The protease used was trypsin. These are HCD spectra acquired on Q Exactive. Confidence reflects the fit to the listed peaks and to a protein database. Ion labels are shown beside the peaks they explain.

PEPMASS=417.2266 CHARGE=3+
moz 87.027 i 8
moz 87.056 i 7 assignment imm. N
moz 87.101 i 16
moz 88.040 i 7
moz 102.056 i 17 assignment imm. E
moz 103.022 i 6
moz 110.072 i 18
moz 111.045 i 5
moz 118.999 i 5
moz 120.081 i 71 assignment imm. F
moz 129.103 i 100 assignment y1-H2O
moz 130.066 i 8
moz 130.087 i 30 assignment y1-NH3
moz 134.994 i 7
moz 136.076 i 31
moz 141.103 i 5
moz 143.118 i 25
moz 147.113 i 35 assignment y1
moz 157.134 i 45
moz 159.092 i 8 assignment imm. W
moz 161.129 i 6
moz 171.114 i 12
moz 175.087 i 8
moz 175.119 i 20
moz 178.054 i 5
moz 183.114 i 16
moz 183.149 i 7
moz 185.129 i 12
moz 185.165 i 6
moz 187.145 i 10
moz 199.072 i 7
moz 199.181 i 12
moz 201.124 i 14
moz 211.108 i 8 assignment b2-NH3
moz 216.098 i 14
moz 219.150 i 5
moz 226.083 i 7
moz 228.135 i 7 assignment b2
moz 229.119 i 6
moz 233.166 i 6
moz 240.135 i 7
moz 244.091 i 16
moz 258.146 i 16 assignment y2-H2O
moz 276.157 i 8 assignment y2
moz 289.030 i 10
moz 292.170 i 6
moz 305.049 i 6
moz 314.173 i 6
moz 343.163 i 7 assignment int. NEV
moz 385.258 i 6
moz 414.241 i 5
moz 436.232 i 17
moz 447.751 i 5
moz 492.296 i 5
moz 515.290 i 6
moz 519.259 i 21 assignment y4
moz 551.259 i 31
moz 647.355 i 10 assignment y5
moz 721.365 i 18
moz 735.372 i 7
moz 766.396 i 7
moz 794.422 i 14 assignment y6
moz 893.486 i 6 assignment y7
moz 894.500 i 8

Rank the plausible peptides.
LNEVFKGWEK
Estimated confidence: near certain

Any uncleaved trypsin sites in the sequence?
Total missed: 1 (after K6).

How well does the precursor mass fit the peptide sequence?
Calculated m/z: 417.2240; error: +6.2 ppm.

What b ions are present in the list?
b2.

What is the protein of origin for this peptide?
Putative mitochondrial processing peptidase (KsCSTR_03800, Q1PXU5, Kuenenia stuttgartiensis), residues 267 to 276 (not unique: other genes encoding it, 1).